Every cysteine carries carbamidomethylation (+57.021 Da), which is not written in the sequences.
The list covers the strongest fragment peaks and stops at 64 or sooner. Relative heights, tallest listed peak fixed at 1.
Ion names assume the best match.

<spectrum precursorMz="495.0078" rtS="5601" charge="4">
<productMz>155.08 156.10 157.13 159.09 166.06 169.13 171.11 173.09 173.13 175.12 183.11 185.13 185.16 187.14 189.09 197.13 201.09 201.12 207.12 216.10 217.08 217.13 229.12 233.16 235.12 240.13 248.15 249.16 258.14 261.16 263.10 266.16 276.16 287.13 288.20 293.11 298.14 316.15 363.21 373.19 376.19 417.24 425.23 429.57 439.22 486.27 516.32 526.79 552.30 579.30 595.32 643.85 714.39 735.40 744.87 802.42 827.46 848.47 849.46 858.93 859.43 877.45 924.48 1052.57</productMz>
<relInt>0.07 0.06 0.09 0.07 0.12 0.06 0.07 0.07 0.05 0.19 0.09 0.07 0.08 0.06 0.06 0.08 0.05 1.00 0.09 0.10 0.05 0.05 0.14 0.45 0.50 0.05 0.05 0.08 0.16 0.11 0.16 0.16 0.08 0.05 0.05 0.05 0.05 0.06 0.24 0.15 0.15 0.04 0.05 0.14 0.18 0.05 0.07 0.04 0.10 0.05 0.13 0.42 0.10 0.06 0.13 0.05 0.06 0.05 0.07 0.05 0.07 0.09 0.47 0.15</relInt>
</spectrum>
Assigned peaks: a2 at 233.16 | y2-H2O at 258.14 | b2 at 261.16 | y2 at 276.16 | int(DIS-H2O) at 298.14 | int(DIS) at 316.15 | int(PHK) at 363.21 | int(PFQ) at 373.19 | b3 at 376.19 | y10(3+) at 429.57 | y3 at 439.22 | int(PFQI) at 486.27 | y8(2+) at 526.79 | y4 at 552.30 | y9(2+) at 595.32 | y10(2+) at 643.85 | int(PHKPFQ) at 735.40 | y12(2+) at 744.87 | y14(2+) at 858.93 | y14(2+) isotope at 859.43 | y7 at 924.48 | y8 at 1052.57
Peptide candidates: {"LFDISDPHKPFQIYEK": 0.99}
Mods: none | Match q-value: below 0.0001 | From protein: Methanethiol oxidase (mtoX, Q5LKW0) | Residues: 343-358 | Organism: Ruegeria pomeroyi | Neutral mass: 1976.002 Da | Residues the ladder does not order: L1-F2, S5-D6, P10-Q12, E15-K16

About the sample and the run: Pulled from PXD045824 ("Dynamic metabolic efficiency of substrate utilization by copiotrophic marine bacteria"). Organisms in this study: Alteromonas macleodii and Ruegeria pomeroyi DSS-3. Recorded for this sample: strain: DSS-3; material: cells; medium: glucose + acetate. Cleaved with trypsin. Spectrometer: Orbitrap Fusion.